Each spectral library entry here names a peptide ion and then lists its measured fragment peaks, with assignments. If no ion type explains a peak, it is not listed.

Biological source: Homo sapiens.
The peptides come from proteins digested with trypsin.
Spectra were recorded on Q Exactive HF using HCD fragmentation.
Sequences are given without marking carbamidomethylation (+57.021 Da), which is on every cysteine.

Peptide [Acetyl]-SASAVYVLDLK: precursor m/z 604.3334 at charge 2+
129.1021 25 y1-H2O
130.0862 16 y1-NH3
136.0756 26 Imm-Y
147.1127 23 y1
183.0764 47 b2-H2O
201.0871 14 b2
235.1445 12 int. VY-CO
260.1969 38 y2
263.1389 24 int. VY
270.1083 100 b3-H2O
288.1191 17 b3
328.1864 14 int. VLD
341.1455 79 b4-H2O
359.1558 38 b4
375.2236 25 y3
458.2252 18 b5
488.3080 28 y4
491.2492 21 int. YVLD
587.3774 24 y5
750.4396 78 y6
849.5078 41 y7
920.5460 24 y8
1007.5825 13 y9
Probability correct: 99%

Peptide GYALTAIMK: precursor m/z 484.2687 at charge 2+
129.1021 37 y1-H2O
130.0862 39 y1-NH3
136.0757 100 Imm-Y
147.1128 35 y1
193.0971 80 a2
221.0919 26 b2
278.1537 16 y2
747.4442 28 y7
Probability correct: 99%

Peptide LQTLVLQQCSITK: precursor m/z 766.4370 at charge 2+
129.1022 29 y1-H2O
130.0862 23 y1-NH3
147.1127 34 y1
187.1440 16 int. TL-CO
213.1598 17 int. LV
215.1390 31 int. TL
225.1233 29 b2-NH3
242.1498 88 b2
248.1605 25 y2
314.2067 20 int. TLV
325.1868 53 b3-H2O
343.1975 50 b3
438.2713 21 b4-H2O
608.3060 25 y5
736.3660 28 y6
847.3995 19 y7-NH3
864.4241 41 y7
977.5080 100 y8
1076.5769 57 y9
1189.6600 28 y10
1290.7079 60 y11
Probability correct: 90%

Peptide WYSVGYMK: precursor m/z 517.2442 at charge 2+
129.1021 100 y1-H2O
130.0862 10 y1-NH3
136.0756 7 Imm-Y
147.1127 24 y1
159.0917 21 Imm-W
278.1529 8 y2
322.1553 9 a2
498.2378 8 y4
684.3384 14 y6
847.4006 8 y7
Probability correct: 99%